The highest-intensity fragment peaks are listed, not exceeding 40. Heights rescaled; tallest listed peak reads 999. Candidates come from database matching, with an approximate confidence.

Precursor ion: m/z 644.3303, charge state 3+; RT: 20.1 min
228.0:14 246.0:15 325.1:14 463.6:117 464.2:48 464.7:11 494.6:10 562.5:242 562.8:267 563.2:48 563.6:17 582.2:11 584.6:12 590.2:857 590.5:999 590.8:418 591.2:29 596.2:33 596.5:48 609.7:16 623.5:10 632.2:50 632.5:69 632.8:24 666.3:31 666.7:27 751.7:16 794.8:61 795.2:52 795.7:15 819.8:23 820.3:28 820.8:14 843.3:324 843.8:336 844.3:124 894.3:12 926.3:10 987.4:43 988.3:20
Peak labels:
m/z 843.8: y15(2+)
m/z 562.8: y15(3+)
m/z 463.6: y8(2+)
m/z 794.8: y14(2+)
m/z 596.5: y16(3+)
m/z 666.3: y11(2+)
Rank 1: SGTPSGILYEPPAEKEQK - 90%
Modifications: none | Elemental formula: C85H135N21O30 | Theoretical neutral mass: 1929.9684 Da | Explained intensity: 19% | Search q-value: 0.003 | Precursor neutral mass: 1929.969 Da | Termini: one end was not made by the enzyme | Order taken from the database: S1-G2, S5-I7, L8-E10, P11-K18

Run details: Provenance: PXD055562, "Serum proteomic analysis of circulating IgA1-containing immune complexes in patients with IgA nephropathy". Derived from Homo sapiens. Cleavage enzyme: trypsin. Spectra from LTQ Orbitrap Velos, fragmentation method CID. Fragment masses are of low resolution, good to about 0.5 m/z.